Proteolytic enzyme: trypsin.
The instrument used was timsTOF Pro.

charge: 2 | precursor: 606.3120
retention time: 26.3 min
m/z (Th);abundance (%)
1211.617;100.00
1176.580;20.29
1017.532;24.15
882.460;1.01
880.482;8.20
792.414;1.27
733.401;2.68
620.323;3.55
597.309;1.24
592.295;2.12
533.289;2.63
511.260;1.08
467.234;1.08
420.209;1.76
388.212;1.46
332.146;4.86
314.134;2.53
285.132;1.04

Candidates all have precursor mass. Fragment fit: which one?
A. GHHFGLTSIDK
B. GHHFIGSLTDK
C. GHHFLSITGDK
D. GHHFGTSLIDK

Pick C, GHHFLSITGDK.

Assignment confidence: 99%
Peaks accounted for: 420.209 [y4], 533.289 [y5], 620.323 [y6], 733.401 [y7], 880.482 [y8], 1017.532 [y9], 332.146 [b3], 592.295 [b5], 792.414 [b7], 314.134 [b3-H2O], 597.309 [parent-H2O^2], 1211.617 [parent]